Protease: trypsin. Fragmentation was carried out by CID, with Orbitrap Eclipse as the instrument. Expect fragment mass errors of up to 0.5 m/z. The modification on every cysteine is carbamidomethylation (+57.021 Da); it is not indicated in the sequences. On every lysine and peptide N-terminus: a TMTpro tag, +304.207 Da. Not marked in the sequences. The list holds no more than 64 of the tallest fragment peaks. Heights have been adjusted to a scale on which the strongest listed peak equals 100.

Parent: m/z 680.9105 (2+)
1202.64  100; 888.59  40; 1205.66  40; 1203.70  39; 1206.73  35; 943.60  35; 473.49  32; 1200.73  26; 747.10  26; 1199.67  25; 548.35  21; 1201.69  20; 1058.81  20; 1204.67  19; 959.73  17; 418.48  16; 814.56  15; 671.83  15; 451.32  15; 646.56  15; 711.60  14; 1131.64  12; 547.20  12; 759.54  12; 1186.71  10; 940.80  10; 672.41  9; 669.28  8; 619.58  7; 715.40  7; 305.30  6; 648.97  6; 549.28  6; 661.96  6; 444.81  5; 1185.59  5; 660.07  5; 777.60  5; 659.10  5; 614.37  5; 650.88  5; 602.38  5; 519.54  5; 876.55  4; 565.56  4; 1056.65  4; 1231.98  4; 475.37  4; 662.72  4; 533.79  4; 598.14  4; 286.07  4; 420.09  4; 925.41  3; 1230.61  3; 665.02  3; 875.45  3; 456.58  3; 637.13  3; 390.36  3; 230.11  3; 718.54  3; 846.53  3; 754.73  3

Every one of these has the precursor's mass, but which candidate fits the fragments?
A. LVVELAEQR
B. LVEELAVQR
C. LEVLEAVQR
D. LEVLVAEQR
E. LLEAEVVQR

C, LEVLEAVQR. Matched ions (b and y): 4 for A, 9 for B, 13 for C, 10 for D and 6 for E.

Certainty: 99%
Fragment assignments: y4 473.49, y5 602.38, y6 715.40, y7 814.56, y8 943.60, b1 418.48, b2 547.20, b3 646.56, b4 759.54, b5 888.59, b6 959.73, b7 1058.81, b8 1186.71, a1 390.36, a2 519.54, p-H2O^2+ 671.83